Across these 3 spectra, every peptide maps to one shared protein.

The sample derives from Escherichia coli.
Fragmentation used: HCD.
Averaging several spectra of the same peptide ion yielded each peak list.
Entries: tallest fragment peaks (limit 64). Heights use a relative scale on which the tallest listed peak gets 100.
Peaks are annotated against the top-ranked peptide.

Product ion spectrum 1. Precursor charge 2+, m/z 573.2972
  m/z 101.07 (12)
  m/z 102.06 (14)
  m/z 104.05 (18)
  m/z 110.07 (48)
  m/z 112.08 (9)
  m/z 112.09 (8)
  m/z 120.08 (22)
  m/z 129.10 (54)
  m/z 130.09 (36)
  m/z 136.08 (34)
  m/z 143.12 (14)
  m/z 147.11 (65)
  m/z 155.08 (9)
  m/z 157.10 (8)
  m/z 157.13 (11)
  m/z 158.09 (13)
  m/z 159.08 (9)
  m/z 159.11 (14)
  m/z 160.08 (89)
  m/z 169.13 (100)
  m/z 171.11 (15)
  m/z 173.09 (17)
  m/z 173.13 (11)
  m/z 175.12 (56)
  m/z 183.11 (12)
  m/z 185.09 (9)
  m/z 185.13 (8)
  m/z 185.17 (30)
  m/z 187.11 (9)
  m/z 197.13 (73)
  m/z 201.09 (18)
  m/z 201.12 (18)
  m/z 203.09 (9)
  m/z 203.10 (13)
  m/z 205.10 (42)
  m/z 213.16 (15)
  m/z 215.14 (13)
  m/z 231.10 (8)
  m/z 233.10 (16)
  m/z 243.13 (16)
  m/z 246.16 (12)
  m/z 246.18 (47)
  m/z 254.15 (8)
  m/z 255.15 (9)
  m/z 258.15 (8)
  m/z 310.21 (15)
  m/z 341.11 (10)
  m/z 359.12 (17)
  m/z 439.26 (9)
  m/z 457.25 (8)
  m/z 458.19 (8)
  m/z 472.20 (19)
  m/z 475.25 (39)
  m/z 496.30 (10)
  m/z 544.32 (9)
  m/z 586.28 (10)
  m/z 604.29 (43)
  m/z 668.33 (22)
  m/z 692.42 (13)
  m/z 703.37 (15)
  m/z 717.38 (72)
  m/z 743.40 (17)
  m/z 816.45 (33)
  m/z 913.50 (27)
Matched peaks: 102.06 is imm E | 104.05 is imm M | 129.10 is y1-H2O | 130.09 is y1-NH3 | 147.11 is y1 | 205.10 is a2 | 233.10 is b2 | 246.18 is y2 | 310.21 is int PVI | 359.12 is int EGGD | 439.26 is int PVIE | 457.25 is y9²⁺ | 475.25 is y5 | 586.28 is y6-H2O | 604.29 is y6 | 717.38 is y7 | 816.45 is y8 | 913.50 is y9
Best match: MTPVIEGGDVK
Assignment confidence: almost certain
Alternatives: none

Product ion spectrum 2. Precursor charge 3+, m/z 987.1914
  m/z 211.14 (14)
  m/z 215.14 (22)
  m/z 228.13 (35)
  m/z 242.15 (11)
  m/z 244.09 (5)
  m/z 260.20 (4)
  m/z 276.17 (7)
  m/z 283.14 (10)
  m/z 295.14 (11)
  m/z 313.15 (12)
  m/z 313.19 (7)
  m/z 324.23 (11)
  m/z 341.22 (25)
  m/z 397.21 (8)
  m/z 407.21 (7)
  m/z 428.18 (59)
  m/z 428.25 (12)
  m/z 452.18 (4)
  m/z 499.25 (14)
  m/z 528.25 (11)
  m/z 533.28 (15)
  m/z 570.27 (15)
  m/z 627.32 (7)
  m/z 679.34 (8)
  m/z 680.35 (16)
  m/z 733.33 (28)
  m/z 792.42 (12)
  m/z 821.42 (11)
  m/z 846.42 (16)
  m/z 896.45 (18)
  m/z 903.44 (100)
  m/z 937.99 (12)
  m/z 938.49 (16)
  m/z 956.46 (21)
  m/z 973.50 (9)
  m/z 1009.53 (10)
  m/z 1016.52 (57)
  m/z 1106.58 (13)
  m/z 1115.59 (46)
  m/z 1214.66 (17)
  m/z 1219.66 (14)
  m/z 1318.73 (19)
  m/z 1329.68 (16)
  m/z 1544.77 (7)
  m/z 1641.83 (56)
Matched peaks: 211.14 is int PI | 228.13 is b2 | 244.09 is int QD | 276.17 is y2 | 283.14 is int PAN | 295.14 is int PSQ-H2O | 313.15 is int PSQ | 324.23 is int PII | 341.22 is b3 | 397.21 is int GEPI | 407.21 is y3 | 428.18 is int PSQD | 428.25 is b4 | 570.27 is y4 | 733.33 is y5 | 821.42 is y14²⁺ | 846.42 is y6 | 896.45 is b9 | 903.44 is y7 | 1016.52 is y8 | 1106.58 is b11 | 1115.59 is y9 | 1214.66 is y10 | 1219.66 is b12 | 1318.73 is b13 | 1329.68 is y11 | 1544.77 is y13 | 1641.83 is y14
Best match: NILSPANGEPIIVPSQDVVLGLYYMTR
Assignment confidence: almost certain
Alternatives: none

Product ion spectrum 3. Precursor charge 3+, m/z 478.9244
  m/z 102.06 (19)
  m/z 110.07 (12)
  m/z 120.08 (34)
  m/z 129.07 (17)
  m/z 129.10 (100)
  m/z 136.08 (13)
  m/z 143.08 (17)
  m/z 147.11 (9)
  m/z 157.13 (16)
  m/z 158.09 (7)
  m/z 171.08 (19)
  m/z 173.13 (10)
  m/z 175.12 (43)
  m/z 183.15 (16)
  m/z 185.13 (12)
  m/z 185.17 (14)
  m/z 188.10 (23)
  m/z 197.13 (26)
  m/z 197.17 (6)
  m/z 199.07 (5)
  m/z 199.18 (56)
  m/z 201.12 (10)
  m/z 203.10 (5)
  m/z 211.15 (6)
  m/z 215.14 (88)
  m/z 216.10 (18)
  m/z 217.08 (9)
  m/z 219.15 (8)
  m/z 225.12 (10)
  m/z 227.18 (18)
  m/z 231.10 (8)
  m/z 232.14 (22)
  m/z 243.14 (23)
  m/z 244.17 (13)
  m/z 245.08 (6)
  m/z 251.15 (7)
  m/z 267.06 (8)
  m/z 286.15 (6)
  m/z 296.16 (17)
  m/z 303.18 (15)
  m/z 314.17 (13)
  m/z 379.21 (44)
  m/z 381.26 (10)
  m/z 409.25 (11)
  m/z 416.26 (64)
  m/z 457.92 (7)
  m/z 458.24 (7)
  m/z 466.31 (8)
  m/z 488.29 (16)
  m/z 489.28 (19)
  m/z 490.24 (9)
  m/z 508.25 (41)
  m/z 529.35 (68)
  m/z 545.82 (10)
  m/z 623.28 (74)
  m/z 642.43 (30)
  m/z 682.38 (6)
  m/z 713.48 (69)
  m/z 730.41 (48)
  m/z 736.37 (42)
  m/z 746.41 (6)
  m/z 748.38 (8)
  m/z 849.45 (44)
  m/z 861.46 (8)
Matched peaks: 102.06 is imm E | 120.08 is imm F | 158.09 is y1-NH3 | 175.12 is y1 | 188.10 is a2 | 199.07 is b2-NH3 | 216.10 is b2 | 232.14 is y2 | 379.21 is y3 | 489.28 is y8²⁺ | 490.24 is y4-H2O | 508.25 is y4 | 545.82 is y9²⁺ | 623.28 is y5 | 682.38 is b6-NH3 | 736.37 is y6 | 849.45 is y7
Best match: NTELKLIDEFGR
Assignment confidence: almost certain
Alternatives: none

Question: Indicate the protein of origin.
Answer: DNA-directed RNA polymerase subunit beta' (rpoC, P0A8T7).

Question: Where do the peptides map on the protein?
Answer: NILSPANGEPIIVPSQDVVLGLYYMTR (489-515), MTPVIEGGDVK (822-832), NTELKLIDEFGR (979-990).

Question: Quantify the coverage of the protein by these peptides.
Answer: 50/1407 residues (4%).